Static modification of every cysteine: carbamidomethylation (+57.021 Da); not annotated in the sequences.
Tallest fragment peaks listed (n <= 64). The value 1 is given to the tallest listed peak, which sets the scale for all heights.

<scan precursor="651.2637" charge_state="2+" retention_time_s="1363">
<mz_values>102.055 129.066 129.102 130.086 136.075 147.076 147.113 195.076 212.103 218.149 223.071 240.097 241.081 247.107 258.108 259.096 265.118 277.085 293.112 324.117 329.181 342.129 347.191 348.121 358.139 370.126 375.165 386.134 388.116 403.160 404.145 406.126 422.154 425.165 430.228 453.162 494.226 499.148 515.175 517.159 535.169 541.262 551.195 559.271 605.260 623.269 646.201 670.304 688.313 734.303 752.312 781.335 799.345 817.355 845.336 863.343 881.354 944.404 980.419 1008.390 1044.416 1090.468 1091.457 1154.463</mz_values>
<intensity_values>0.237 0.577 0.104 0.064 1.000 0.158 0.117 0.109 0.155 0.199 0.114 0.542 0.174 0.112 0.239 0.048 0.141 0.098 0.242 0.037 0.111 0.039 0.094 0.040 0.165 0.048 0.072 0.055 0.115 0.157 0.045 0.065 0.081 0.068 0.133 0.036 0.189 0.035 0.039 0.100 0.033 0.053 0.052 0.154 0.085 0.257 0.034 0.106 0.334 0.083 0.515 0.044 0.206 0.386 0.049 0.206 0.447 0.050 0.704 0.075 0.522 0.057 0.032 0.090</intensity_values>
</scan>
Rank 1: EQYEEEM[+15.9949]EAK, 0.99
Elemental formula: C53H80N12O24S; Calculated mass: 1300.5129 Da; Precursor mass error: -0.1 ppm; Cleavages seen: 8 of 9; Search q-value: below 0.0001; From protein: Myosin-6 (Myh6, Q02566); Organism: Mus musculus
Annotation: a1 102.055, y1-H2O 129.102, y1-NH3 130.086, imm(Y) 136.075, y1 147.113, y2 218.149, b2-H2O 240.097, b2-NH3 241.081, b2 258.108, int(YE-CO) 265.118, int(EM[+15.9949]) 277.085, int(YE) 293.112, y3-H2O 329.181, y3 347.191, int(M[+15.9949]EA) 348.121, int(EEM[+15.9949]-H2O) 388.116, b3-H2O 403.160, b3-NH3 404.145, int(EEM[+15.9949]) 406.126, int(YEE) 422.154, y4-CH4SO 430.228, y4 494.226, int(EEEM[+15.9949]) 535.169, int(YEEE) 551.195, y5-CH4SO 559.271, y5-H2O 605.260, y5 623.269, y6-CH4SO 688.313, y6-H2O 734.303, y6 752.312, y7-CH4SO 817.355, y7-H2O 863.343, y7 881.354, y8-CH4SO 980.419, y8 1044.416, y9-H2O 1154.463

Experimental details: Taxon: Mus musculus. Sample conditions: material: heart. Protein digestion was performed with trypsin. Instrument | Q Exactive.